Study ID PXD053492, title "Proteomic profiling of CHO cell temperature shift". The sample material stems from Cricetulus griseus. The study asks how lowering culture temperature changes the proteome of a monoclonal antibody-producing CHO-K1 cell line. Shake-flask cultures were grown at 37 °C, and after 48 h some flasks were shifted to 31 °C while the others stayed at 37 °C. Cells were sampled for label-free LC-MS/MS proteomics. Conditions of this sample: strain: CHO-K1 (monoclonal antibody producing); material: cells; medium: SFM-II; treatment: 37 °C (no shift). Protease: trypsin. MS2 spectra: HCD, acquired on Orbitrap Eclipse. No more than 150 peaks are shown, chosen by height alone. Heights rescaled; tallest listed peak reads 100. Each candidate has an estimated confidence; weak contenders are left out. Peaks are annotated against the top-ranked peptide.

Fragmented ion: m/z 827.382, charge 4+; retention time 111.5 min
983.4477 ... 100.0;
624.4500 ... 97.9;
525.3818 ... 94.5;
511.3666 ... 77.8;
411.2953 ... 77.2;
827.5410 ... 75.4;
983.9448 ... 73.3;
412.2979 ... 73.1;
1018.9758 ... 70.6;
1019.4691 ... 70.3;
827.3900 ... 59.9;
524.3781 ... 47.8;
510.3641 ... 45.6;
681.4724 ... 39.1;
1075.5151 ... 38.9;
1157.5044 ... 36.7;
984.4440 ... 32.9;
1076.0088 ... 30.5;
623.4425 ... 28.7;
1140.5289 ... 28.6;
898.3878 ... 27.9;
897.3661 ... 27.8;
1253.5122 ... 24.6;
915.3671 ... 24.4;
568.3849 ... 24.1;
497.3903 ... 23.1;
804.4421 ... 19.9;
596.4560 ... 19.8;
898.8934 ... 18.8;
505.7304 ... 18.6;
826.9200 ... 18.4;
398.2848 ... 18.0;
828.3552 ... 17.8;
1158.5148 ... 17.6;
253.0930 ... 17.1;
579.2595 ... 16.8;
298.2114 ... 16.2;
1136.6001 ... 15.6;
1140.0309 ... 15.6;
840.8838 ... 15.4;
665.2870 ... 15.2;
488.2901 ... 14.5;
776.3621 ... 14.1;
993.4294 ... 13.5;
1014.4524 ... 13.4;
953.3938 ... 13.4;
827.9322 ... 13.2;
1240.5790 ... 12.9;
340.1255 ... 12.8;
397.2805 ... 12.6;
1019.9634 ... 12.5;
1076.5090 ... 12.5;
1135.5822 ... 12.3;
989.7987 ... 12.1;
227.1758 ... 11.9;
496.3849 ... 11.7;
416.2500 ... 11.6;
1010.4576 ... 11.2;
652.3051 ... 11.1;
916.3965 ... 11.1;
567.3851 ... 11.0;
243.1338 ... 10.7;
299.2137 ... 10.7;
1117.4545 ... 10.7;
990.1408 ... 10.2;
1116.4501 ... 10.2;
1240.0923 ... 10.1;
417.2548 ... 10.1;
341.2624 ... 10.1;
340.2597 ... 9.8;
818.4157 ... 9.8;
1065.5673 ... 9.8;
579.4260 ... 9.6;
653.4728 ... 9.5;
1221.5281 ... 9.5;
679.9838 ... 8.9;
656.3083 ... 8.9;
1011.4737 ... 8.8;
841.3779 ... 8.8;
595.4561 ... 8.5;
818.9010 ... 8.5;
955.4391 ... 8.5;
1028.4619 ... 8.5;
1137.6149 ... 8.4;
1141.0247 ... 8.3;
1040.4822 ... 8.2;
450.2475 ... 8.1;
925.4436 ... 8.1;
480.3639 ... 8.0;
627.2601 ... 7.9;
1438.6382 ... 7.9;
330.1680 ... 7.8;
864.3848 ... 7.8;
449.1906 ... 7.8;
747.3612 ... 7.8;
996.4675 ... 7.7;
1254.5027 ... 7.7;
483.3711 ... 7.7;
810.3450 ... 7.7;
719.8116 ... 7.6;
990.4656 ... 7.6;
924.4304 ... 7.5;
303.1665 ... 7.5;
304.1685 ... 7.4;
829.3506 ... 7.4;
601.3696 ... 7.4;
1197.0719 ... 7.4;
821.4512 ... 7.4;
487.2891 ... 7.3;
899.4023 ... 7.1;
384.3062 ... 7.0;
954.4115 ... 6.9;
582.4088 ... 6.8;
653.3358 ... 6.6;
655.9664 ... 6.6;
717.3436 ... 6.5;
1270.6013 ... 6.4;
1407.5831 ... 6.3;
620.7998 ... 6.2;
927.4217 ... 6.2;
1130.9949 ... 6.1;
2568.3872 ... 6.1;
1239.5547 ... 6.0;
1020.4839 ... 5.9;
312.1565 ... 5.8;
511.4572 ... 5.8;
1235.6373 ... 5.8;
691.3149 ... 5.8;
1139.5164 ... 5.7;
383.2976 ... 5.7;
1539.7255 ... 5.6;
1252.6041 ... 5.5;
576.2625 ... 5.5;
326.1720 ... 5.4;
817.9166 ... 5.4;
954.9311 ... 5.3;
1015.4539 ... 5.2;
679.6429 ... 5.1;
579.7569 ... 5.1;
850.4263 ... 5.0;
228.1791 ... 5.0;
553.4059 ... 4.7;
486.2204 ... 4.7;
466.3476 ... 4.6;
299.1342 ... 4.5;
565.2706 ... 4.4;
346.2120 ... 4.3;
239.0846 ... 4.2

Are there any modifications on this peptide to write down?
No, nothing to report.

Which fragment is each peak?
450.2475 -> y3+ | 565.2706 -> y4+ | 652.3051 -> y5+ | 953.3938 -> y8+ | 1116.4501 -> y9+ | 1253.5122 -> y10+ | 627.2601 -> y10++ | 691.3149 -> y11++ | 1438.6382 -> y12+ | 719.8116 -> y12++ | 776.3621 -> y13++ | 840.8838 -> y14++ | 898.3878 -> y15++ | 954.9311 -> y16++ | 983.4477 -> y17++ | 655.9664 -> y17+++ | 1018.9758 -> y18++ | 679.6429 -> y18+++ | 1075.5151 -> y19++ | 717.3436 -> y19+++ | 1140.0309 -> y20++ | 1240.0923 -> y22++ | 989.7987 -> y26+++ | 253.0930 -> b2+ | 340.1255 -> b3+ | 665.2870 -> b6+ | 915.3671 -> b8+ | 1028.4619 -> b9+ | 1157.5044 -> b10+ | 579.2595 -> b10++ | 1270.6013 -> b11+ | 810.3450 -> b7-H2O+ | 897.3661 -> b8-H2O+ | 449.1906 -> b8-H2O++ | 1010.4576 -> b9-H2O+ | 505.7304 -> b9-H2O++ | 1139.5164 -> b10-H2O+ | 1252.6041 -> b11-H2O+ | 747.3612 -> b14-H2O++ | 1197.0719 -> b22-H2O++ | 827.3900 -> parent++++ | 312.1565 -> internal SLE-H2O | 326.1720 -> internal PDL | 330.1680 -> internal SLE | 576.2625 -> internal PDLYS | 579.7569 -> b10++ M+1 | 841.3779 -> y14++ M+1 | 898.8934 -> y15++ M+1 | 899.4023 -> y15++ M+2 | 955.4391 -> y16++ M+1 | 983.9448 -> y17++ M+1 | 984.4440 -> y17++ M+2 | 990.1408 -> y26+++ M+1 | 1019.4691 -> y18++ M+1 | 1019.9634 -> y18++ M+2 | 1076.0088 -> y19++ M+1 | 1076.5090 -> y19++ M+2 | 1117.4545 -> y9+ M+1 | 1140.5289 -> y20++ M+1 | 1141.0247 -> y20++ M+2 | 1158.5148 -> b10+ M+1

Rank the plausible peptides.
  DHSPDLYSLELAGLDELGKHYGEDSDQFR 99%

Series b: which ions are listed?
b2, b3, b6, b8, b9, b10 and b11.

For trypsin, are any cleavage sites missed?
1, after K19.

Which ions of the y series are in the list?
y3, y4, y5, y8, y9, y10, y11, y12, y13, y14, y15, y16, y17, y18, y19, y20, y22 and y26.

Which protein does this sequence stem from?
Renin receptor (Atp6ap2, A0A9J7JZI9), residues 215 to 243 (other genes whose proteins hold it: 1).